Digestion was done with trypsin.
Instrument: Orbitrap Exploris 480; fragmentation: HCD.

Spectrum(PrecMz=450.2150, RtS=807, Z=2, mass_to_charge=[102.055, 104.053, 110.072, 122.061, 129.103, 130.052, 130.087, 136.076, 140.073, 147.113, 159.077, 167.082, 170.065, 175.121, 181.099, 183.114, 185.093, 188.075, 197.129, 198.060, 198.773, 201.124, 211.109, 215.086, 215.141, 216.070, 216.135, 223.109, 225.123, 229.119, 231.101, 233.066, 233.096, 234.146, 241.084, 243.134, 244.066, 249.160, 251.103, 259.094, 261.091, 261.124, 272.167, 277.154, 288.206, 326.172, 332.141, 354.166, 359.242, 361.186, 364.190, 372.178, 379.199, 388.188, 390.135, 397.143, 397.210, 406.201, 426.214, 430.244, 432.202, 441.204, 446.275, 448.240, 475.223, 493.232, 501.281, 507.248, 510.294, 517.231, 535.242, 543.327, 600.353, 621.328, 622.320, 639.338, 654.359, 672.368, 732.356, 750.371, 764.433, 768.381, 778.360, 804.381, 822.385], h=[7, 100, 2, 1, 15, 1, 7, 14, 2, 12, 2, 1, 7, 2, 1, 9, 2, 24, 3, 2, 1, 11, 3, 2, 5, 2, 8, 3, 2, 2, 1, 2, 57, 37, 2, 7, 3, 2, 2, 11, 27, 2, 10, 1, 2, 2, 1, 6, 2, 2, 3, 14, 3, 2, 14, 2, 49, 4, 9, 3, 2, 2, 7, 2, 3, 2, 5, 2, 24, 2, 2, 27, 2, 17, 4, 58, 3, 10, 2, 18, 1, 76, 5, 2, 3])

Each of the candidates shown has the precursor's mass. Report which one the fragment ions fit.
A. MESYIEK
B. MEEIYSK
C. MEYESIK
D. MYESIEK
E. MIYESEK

Answer: B

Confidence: 0.99
Fragment matches: 147.113 (y1) | 234.146 (y2) | 397.210 (y3) | 510.294 (y4) | 639.338 (y5) | 768.381 (y6) | 261.091 (b2) | 390.135 (b3) | 129.103 (y1-H2O) | 130.087 (y1-NH3) | 216.135 (y2-H2O) | 379.199 (y3-H2O) | 621.328 (y5-H2O) | 750.371 (y6-H2O) | 233.096 (a2) | 215.141 (int. EI-CO) | 223.109 (int. YS-CO) | 225.123 (int. EI-H2O) | 231.101 (int. EE-CO) | 241.084 (int. EE-H2O) | 243.134 (int. EI) | 249.160 (int. IY-CO) | 251.103 (int. YS) | 259.094 (int. EE) | 277.154 (int. IY) | 354.166 (int. EEI-H2O) | 364.190 (int. IYS) | 372.178 (int. EEI) | 388.188 (int. EIY-H2O) | 406.201 (int. EIY) | 493.232 (int. EIYS) | 535.242 (int. EEIY) | 102.055 (immonium E) | 104.053 (immonium M) | 136.076 (immonium Y)
Probably co-isolated: EVEPSALR, 2+, precursor 450.75. Ions: 175.121 (y1) | 229.119 (b2) | 288.206 (y2) | 359.242 (y3) | 446.275 (y4) | 543.327 (y5) | 672.368 (y6)